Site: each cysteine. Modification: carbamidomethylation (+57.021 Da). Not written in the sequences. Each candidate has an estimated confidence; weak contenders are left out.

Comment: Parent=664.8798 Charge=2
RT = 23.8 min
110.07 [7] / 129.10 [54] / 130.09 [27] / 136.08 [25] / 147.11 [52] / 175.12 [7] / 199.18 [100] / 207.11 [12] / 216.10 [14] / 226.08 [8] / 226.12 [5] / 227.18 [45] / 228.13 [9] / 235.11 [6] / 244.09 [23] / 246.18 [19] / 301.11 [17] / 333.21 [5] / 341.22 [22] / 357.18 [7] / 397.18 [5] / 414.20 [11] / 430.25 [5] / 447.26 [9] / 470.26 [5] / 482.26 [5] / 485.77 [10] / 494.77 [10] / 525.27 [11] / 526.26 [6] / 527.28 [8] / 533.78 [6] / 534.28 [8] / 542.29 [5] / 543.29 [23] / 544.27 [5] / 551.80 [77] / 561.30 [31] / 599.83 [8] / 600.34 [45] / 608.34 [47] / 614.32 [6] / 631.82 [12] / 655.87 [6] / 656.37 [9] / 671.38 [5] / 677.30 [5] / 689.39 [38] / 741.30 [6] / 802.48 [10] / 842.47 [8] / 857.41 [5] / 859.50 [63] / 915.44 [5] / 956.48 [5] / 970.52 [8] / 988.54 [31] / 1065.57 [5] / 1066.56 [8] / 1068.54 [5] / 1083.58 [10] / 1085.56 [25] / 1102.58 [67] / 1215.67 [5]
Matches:
  LLNEGIKNNSVK - 99%
Mods: none | Monoisotopic mass: 1327.7460 Da | Error: -0.7 ppm | Bond coverage: 11 of 11 | Precursor neutral mass: 1327.745 Da | Residues whose order the peaks leave open: none
Peaks accounted for: 129.10 = y1-H2O | 130.09 = y1-NH3 | 147.11 = y1 | 199.18 = a2 | 216.10 = internal-NE-CO | 226.08 = internal-NE-H2O | 227.18 = b2 | 228.13 = internal-LN | 244.09 = internal-NE | 246.18 = y2 | 301.11 = internal-NEG | 333.21 = y3 | 341.22 = b3 | 357.18 = internal-LNE | 414.20 = internal-LNEG | 430.25 = y8^2 | 447.26 = y4 | 470.26 = b4 | 485.77 = y9-H2O^2 | 494.77 = y9^2 | 527.28 = b5 | 533.78 = b10-NH3^2 | 534.28 = b10-NH3^2 M+1 | 542.29 = b10^2 | 543.29 = y5-H2O | 544.27 = y5-NH3 | 551.80 = y10^2 | 561.30 = y5 | 599.83 = y11-NH3^2 | 608.34 = y11^2 | 655.87 = precursor-H2O^2 | 656.37 = precursor-NH3^2 | 671.38 = y6-H2O | 689.39 = y6 | 802.48 = y7 | 842.47 = y8-NH3 | 859.50 = y8 | 970.52 = y9-H2O | 988.54 = y9 | 1065.57 = b10-H2O | 1066.56 = b10-NH3 | 1083.58 = b10 | 1085.56 = y10-NH3 | 1102.58 = y10 | 1215.67 = y11

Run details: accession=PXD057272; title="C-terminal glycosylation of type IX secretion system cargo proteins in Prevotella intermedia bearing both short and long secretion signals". Species: Prevotella intermedia ATCC 25611 = DSM 20706. Recorded for this sample: strain: ATCC 25611; medium: brain-heart infusion and tryptic soy broth with hemin, vitamin K and cysteine; time: 24 h growth. Protease: trypsin. Source instrument: Orbitrap Fusion Lumos.